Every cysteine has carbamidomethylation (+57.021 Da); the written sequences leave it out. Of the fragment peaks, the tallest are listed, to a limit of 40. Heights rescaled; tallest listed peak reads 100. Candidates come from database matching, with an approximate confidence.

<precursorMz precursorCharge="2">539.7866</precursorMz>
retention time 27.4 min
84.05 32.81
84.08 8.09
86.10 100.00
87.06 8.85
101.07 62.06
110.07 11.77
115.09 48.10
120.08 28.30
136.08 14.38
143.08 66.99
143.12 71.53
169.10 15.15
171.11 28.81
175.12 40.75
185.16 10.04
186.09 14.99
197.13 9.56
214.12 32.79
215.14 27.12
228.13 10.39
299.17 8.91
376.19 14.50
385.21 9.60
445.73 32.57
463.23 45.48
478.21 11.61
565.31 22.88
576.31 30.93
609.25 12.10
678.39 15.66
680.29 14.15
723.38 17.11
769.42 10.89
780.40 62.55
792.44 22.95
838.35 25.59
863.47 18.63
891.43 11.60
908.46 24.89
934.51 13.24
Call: AVQGFLSSNR (0.99)
Formula: C46H75N15O15; Mass error: +1.8 ppm; Cleavages seen: 7 of 9; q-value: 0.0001; Precursor neutral mass: 1077.559 Da
Assigned peaks: y1 +R at 175.12; y3 +SN at 376.19; y4 +S at 463.23; y5 +L at 576.31; y6 +F at 723.38; y7 +G at 780.40; y8 +Q at 908.46; b2 +AV at 171.11; b3 +Q at 299.17; y8-NH3 at 891.43; y8-H2O(2+) at 445.73; a2 at 143.12; int QG at 186.09; int VQ at 228.13; Imm-Q-NH3 at 84.05; Imm-L/I at 86.10; Imm-N at 87.06; Imm-Q at 101.07; Imm-F at 120.08
Another precursor seems to contribute: EISAAMGMDR [z=2] - y4 at 478.21; y5 at 609.25; y6 at 680.29; y8 at 838.35

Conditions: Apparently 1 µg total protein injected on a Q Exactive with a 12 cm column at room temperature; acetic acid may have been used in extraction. The digest was prepared with trypsin. Fragmentation: HCD.